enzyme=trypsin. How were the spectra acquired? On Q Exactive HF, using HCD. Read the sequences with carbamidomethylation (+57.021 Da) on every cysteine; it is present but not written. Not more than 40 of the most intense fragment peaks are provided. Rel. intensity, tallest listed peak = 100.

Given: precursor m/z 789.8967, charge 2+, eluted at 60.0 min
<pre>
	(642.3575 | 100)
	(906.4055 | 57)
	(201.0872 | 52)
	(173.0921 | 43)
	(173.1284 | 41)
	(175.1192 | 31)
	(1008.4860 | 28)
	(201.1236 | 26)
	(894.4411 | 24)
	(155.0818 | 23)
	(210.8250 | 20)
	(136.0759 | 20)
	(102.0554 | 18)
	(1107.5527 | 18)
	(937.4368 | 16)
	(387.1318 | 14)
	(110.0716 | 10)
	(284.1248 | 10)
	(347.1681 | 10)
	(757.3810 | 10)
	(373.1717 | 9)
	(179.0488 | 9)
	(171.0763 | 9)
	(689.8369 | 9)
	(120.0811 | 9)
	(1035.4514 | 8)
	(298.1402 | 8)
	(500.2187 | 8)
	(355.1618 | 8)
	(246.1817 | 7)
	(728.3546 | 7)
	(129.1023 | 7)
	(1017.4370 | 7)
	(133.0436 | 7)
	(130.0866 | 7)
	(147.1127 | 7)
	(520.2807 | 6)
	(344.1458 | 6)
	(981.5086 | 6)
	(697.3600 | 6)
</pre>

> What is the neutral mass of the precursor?
From (m/z − 1.00728) × 2 we get 1577.779 Da.

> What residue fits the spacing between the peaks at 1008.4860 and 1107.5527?
The residue matching the gap of 99.0667 is valine (V), residue mass 99.0684.

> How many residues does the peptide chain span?
15 residues.

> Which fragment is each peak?
175.1192 = y_1+ +R; 347.1681 = y_3+ +GD; 642.3575 = y_6+ +PVV; 757.3810 = y_7+ +D; 894.4411 = y_8+ +H; 1008.4860 = y_9+ +N; 1107.5527 = y_10+ +V; 689.8369 = y_13++ +GDV; 201.1236 = b_2+ +SI; 373.1717 = b_4+ +GD; 937.4368 = b_9+; 355.1618 = b_4-H2O+; 173.1284 = a_2+; 110.0716 = immonium H

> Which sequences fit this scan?
SIGDVVNHDPVVGDR
Confidence in the match: 99%
Close rivals: none found